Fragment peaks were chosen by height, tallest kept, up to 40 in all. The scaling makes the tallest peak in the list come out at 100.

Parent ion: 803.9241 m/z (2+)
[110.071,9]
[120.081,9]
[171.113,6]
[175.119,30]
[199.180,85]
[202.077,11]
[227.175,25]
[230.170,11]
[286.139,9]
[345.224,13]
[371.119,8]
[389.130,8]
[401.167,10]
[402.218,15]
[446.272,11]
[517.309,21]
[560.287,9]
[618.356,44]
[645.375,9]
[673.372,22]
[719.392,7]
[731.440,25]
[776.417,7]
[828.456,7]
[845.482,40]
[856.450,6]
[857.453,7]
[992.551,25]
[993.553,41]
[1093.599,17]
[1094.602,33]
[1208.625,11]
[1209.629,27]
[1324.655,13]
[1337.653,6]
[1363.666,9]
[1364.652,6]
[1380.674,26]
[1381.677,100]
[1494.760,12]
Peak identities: 175.12 -> y1 +R, 345.22 -> y3 +AV, 446.27 -> y4 +T, 517.31 -> y5 +A, 618.36 -> y6 +T, 731.44 -> y7 +L, 845.48 -> y8 +N, 992.55 -> y9 +F, 1093.60 -> y10 +T, 1208.63 -> y11 +D, 1380.67 -> y13 +GD, 227.18 -> b2 +IL, 828.46 -> y8-NH3, 199.18 -> a2, 171.11 -> int LG, 286.14 -> int LGD, 389.13 -> int GDDT, 401.17 -> int LGDD, 120.08 -> imm(F)
Peptide: ILGDDTFNLTATAVR [99%]
Formula: C70H115N19O24
Precursor error: -1.6 ppm
Stretches of unproven order: G3-D4, A13-V14

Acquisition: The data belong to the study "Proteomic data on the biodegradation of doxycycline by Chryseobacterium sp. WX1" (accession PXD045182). Sample species: Chryseobacterium sp. P567. Sample details: strain: WX1; material: cells; time: 24 h; medium: doxycycline degradation medium. Proteins were subjected to digestion with trypsin. Tandem mass spectra were obtained on Orbitrap Exploris 480 by means of HCD fragmentation.